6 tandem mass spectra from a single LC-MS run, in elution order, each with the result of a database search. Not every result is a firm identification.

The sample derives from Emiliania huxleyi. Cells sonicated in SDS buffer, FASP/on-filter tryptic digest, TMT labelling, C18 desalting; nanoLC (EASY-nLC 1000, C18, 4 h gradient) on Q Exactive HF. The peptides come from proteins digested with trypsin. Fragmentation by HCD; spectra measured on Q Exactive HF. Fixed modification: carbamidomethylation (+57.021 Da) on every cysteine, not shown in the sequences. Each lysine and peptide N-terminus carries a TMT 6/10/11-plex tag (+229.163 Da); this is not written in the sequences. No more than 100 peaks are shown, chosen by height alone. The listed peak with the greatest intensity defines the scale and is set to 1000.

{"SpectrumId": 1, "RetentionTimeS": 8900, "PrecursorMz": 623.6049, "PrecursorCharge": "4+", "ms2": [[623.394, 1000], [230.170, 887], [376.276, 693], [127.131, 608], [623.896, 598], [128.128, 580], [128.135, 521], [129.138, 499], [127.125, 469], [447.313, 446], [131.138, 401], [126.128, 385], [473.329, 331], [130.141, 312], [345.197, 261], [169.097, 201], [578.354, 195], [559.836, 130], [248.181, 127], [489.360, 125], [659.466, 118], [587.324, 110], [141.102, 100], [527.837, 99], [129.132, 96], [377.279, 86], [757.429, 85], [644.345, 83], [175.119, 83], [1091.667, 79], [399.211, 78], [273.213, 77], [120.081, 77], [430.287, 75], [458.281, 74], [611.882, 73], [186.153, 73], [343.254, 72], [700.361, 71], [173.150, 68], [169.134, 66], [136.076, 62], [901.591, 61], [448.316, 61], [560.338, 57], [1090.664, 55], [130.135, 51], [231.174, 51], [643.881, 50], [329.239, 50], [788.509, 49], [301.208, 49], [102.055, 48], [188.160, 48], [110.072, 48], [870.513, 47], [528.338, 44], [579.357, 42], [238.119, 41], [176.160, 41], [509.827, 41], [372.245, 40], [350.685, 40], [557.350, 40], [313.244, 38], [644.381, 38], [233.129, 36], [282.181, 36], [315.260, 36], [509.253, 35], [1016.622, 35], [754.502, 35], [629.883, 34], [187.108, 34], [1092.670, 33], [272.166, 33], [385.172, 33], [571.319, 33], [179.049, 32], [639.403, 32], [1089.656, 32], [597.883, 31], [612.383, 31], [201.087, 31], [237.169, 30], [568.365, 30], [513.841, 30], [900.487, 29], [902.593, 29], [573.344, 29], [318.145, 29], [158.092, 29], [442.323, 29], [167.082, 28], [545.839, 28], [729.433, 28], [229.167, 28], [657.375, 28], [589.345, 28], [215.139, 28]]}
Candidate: AAM[+15.9949]LEKPAPSAEELMAK isolated at M+1
ID confidence: 0.99
Modified residues: oxidation on M3 | Calculated monoisotopic mass: 2489.3842 Da
Peaks accounted for:
E immonium	102.055
reporter	126.128
reporter	127.125
reporter	127.131
reporter	128.128
reporter	128.135
reporter	129.132
reporter	129.138
reporter	130.135
reporter	130.141
reporter	131.138
intact tag	230.170
intact tag M+1	231.174
a1	273.213
b1	301.208
b2	372.245
y1	376.276
y1 M+1	377.279
PSAE internal	385.172
y2-NH3	430.287
y2	447.313
y2 M+1	448.316
b6^2	559.836
b6^2 M+1	560.338
b4-CH4SO	568.365
y3	578.354
y3 M+1	579.357
b8^2	643.881
b8^2 M+1	644.381
b13^2	900.487

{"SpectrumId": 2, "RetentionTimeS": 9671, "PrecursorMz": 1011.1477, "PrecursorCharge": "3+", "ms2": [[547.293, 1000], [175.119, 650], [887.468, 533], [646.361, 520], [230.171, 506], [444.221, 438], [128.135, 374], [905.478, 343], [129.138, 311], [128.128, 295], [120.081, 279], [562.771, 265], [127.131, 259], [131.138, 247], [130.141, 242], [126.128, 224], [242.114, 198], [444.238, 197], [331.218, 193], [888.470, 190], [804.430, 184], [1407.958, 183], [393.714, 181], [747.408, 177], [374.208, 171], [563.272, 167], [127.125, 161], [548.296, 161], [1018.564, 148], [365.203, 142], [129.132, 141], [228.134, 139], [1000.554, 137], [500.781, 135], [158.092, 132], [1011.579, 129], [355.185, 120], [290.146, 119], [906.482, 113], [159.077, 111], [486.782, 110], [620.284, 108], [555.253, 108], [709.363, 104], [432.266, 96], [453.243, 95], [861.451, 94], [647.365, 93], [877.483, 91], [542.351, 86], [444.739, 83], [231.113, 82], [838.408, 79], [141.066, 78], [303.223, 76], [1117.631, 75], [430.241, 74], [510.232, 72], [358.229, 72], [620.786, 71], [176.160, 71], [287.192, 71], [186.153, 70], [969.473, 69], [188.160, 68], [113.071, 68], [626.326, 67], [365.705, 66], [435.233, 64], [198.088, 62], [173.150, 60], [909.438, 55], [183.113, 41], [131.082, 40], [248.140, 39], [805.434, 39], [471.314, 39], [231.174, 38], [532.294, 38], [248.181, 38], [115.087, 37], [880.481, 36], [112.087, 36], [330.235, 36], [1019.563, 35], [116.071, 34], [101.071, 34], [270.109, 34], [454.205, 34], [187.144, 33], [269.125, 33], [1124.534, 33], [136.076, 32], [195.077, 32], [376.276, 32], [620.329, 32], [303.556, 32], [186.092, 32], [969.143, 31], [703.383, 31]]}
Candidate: TTDVTGTIIQFTGDDGSAAEM[+15.9949]VMPGDR isolated at M+1
ID confidence: 0.65
Not ruled out: TTDVTGTIIQFTGDDGSAAEMVM[+15.9949]PGDR isolated at M+1, 0.25
Peaks accounted for for the leading candidate:
Q immonium	101.071
R-NH3 immonium	112.087
F immonium	120.081
reporter	126.128
reporter	127.125
reporter	127.131
reporter	128.128
reporter	128.135
reporter	129.132
reporter	129.138
reporter	130.141
TG-CO internal	131.082
reporter	131.138
TG-H2O internal	141.066
y1-NH3	158.092
TG internal	159.077
y1	175.119
intact tag	230.171
intact tag M+1	231.174
PGD internal	270.109
y2	290.146
a1	303.223
b1	331.218
b2	432.266
y4	444.221
b3	547.293
b3 M+1	548.296
b4	646.361
b4 M+1	647.365
b5	747.408
b6	804.430
b6 M+1	805.434
a7	877.483
b7-H2O	887.468
b7-H2O M+1	888.470
b7	905.478
b7 M+1	906.482
b8-H2O	1000.554
b8	1018.564
b8 M+1	1019.563

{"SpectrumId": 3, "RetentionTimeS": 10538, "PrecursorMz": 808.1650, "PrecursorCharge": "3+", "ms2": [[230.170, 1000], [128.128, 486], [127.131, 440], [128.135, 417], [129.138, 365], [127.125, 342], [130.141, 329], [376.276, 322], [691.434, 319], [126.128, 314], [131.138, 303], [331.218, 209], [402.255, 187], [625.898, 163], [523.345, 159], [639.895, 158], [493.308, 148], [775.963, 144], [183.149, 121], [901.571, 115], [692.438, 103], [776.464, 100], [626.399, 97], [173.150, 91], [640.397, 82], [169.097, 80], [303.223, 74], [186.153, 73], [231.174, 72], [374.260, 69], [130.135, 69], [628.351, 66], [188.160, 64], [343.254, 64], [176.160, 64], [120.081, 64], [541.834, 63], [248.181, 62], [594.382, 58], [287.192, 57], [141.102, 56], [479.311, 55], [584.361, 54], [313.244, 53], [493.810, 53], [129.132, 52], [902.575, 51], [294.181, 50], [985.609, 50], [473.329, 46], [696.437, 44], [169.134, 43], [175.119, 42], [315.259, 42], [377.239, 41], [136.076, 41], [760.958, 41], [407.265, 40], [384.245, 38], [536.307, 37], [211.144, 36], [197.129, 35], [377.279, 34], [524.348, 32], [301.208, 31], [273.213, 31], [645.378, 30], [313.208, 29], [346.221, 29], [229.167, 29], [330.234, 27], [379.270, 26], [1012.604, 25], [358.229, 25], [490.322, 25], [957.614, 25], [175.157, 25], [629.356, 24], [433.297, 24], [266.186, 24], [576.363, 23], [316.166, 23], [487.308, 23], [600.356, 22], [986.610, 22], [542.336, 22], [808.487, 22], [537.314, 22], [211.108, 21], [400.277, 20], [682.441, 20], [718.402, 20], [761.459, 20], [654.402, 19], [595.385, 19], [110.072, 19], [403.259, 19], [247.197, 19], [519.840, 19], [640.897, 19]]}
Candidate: TAPEKPPVIEPLPAFK isolated at M+1
ID confidence: 0.99
Modified residues: only the fixed ones | Calculated monoisotopic mass: 2420.4652 Da
Peaks accounted for:
F immonium	120.081
reporter	126.128
reporter	127.125
reporter	127.131
reporter	128.128
reporter	128.135
reporter	129.132
reporter	129.138
reporter	130.135
reporter	130.141
reporter	131.138
intact tag	230.170
intact tag M+1	231.174
PPV internal	294.181
a1	303.223
PAF internal	316.166
b1	331.218
y4^2	346.221
a2	374.260
y1	376.276
y1 M+1	377.279
b2-H2O	384.245
b2	402.255
b2 M+1	403.259
PPVI internal	407.265
b5^2	493.308
b5^2 M+1	493.810
y2	523.345
y2 M+1	524.348
PPVIE internal	536.307
PPVIE internal M+1	537.314
b6^2	541.834
b6^2 M+1	542.336
PEK internal	584.361
y3	594.382
y3 M+1	595.385
a4	600.356
b4	628.351
b4 M+1	629.356
b8^2	639.895
b8^2 M+1	640.397
b8^2 M+2	640.897
y4	691.434
y4 M+1	692.438
b9^2	696.437
b10^2	760.958
b10^2 M+1	761.459
y6	901.571
y6 M+1	902.575
a5	957.614
b5	985.609
b5 M+1	986.610
y7-H2O	1012.604

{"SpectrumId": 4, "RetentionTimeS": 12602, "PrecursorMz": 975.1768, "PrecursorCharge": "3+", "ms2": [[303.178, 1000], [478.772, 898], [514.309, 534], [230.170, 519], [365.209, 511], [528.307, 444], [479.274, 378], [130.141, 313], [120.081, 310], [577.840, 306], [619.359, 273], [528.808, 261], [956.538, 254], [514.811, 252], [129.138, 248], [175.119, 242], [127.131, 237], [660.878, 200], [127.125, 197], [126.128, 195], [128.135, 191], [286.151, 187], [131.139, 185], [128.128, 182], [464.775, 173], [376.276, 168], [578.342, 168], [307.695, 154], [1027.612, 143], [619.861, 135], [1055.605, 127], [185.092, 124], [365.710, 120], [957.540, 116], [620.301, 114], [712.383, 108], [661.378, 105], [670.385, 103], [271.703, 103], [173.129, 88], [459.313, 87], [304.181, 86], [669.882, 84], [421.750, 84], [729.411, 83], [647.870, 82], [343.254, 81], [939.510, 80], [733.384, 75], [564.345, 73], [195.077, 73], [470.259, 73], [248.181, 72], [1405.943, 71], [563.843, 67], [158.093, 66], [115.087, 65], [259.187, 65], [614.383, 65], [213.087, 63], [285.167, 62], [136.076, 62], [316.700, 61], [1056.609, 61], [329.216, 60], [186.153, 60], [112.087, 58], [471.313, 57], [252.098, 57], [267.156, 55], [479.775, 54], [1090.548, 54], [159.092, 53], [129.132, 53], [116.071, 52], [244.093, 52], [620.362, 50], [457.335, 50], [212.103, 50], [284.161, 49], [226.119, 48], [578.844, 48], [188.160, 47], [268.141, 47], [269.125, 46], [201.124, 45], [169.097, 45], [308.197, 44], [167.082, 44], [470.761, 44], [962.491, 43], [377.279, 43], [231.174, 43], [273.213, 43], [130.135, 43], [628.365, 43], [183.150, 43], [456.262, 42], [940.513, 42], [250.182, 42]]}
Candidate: LRDDLNVVTTVFDDQTQLTTDQR isolated at M+1
ID confidence: 0.99
Modified residues: only the fixed ones | Calculated monoisotopic mass: 2921.4933 Da
Peaks accounted for:
R-NH3 immonium	112.087
F immonium	120.081
reporter	126.128
reporter	127.125
reporter	127.131
reporter	128.128
reporter	128.135
reporter	129.132
reporter	129.138
reporter	130.135
reporter	130.141
reporter	131.139
y1-NH3	158.093
VT-CO internal	173.129
y1	175.119
VT internal	201.124
intact tag	230.170
intact tag M+1	231.174
DQ internal	244.093
b2^2	250.182
y2-H2O	285.167
y2-NH3	286.151
y2	303.178
y2 M+1	304.181
b3^2	307.695
b3^2 M+1	308.197
b1	343.254
b4^2	365.209
b4^2 M+1	365.710
b5^2	421.750
b6-NH3^2	470.259
b6-NH3^2 M+1	470.761
b6^2	478.772
b6^2 M+1	479.274
b6^2 M+2	479.775
b7^2	528.307
b7^2 M+1	528.808
b8^2	577.840
b8^2 M+1	578.342
b8^2 M+2	578.844
b3	614.383
b9-H2O^2	619.359
b9-H2O^2 M+1	619.861
y5	620.301
b9-H2O^2 M+2	620.362
b9^2	628.365
b10-H2O^2	669.882
b10-H2O^2 M+1	670.385
b4-NH3	712.383
b4	729.411
y6	733.384
b6-NH3	939.510
b6-NH3 M+1	940.513
b6	956.538
b6 M+1	957.540
y8	962.491
a7	1027.612
b7	1055.605
b7 M+1	1056.609
y9	1090.548

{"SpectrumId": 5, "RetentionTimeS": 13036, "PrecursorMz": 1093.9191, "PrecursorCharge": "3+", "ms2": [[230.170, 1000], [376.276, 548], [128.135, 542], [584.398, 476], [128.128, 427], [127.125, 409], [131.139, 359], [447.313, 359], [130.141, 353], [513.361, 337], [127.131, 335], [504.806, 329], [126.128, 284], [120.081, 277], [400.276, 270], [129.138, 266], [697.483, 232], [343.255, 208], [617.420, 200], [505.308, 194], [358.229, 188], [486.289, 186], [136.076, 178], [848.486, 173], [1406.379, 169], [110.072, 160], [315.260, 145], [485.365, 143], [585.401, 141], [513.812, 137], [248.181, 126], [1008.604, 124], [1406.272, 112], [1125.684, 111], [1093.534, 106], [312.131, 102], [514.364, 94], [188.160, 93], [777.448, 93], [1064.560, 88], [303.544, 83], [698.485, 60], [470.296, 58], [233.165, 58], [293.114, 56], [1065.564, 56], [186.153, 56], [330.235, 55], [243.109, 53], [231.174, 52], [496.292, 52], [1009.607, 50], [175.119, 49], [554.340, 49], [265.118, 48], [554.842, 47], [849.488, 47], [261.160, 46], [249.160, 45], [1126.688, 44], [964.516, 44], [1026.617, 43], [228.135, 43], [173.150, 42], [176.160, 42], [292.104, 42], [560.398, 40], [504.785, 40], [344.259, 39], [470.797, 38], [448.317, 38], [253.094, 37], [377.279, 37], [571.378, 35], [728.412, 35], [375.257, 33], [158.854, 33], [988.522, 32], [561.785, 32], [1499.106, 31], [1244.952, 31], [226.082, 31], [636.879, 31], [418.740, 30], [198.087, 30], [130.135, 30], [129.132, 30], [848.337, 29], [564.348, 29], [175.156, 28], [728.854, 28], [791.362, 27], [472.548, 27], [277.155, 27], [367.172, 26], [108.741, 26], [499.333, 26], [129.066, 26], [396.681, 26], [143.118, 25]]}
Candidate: LGLALNQSVFLYEVQGDHTDACGLAK isolated at M+2
ID confidence: 0.99
Modified residues: only the fixed ones | Calculated monoisotopic mass: 3276.7218 Da
Peaks accounted for:
H immonium	110.072
F immonium	120.081
reporter	126.128
reporter	127.125
reporter	127.131
reporter	128.128
reporter	128.135
reporter	129.132
reporter	129.138
reporter	130.135
reporter	130.141
reporter	131.139
Y immonium	136.076
LN internal	228.135
intact tag	230.170
intact tag M+1	231.174
FL-CO internal	233.165
NQ internal	243.109
LY-CO internal	249.160
DH internal	253.094
FL internal	261.160
YE-CO internal	265.118
LY internal	277.155
YE internal	293.114
a1	315.260
b1	343.255
b1 M+1	344.259
y1	376.276
y1 M+1	377.279
b2	400.276
y2	447.313
y2 M+1	448.317
a3	485.365
b3	513.361
b3 M+1	514.364
y3	560.398
b4	584.398
b4 M+1	585.401
y4	617.420
b5	697.483
b5 M+1	698.485
y5	777.448
y6	848.486
y6 M+1	849.488
b8-H2O	1008.604
b8-H2O M+1	1009.607
b8	1026.617
y8	1064.560
y8 M+1	1065.564
b9	1125.684
b9 M+1	1126.688

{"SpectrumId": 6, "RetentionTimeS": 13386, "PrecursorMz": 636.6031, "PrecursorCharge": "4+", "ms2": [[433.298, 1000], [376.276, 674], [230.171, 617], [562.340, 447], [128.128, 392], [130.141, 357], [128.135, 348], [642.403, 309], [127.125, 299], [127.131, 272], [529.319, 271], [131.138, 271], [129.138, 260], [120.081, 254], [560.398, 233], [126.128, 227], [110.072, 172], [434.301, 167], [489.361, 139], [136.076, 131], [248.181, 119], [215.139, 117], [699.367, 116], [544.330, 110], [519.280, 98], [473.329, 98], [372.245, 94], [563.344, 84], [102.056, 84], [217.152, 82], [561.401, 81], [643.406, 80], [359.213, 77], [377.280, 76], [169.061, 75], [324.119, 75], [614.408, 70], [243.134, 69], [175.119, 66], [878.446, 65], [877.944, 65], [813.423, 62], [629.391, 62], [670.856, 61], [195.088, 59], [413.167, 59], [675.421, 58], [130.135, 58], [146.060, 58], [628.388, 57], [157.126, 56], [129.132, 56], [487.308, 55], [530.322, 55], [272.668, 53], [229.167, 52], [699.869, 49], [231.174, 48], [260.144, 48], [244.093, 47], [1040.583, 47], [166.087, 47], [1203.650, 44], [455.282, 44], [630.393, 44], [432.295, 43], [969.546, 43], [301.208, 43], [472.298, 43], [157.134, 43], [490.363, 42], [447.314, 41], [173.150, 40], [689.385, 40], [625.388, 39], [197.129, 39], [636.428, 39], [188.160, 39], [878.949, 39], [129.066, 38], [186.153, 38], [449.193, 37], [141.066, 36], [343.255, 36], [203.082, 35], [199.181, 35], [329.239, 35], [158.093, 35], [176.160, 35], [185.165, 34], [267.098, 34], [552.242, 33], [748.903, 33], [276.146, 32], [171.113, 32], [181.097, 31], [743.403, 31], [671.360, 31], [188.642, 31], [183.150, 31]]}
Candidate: ELGIPTEAYHGVEEILEGK isolated at M+1
ID confidence: 0.99
Modified residues: only the fixed ones | Calculated monoisotopic mass: 2541.3732 Da
Peaks accounted for:
E immonium	102.056
H immonium	110.072
reporter	126.128
reporter	127.125
reporter	127.131
reporter	128.128
reporter	128.135
reporter	129.132
reporter	129.138
reporter	130.135
reporter	130.141
reporter	131.138
Y immonium	136.076
LG internal	171.113
y1^2	188.642
HG internal	195.088
EI-CO internal	215.139
y2^2	217.152
intact tag	230.171
intact tag M+1	231.174
EI internal	243.134
y3-H2O^2	272.668
b1	359.213
y1	376.276
y1 M+1	377.280
y2	433.298
y2 M+1	434.301
b2	472.298
b3	529.319
b3 M+1	530.322
y3-H2O	544.330
y3	562.340
y3 M+1	563.344
a4	614.408
b4	642.403
b4 M+1	643.406
b10^2	670.856
b10^2 M+1	671.360
y4	675.421
b11^2	699.367
b11^2 M+1	699.869
b12^2	748.903
b13^2	813.423
b14^2	877.944
b14^2 M+1	878.446
b14^2 M+2	878.949
b7	969.546
b8	1040.583
b9	1203.650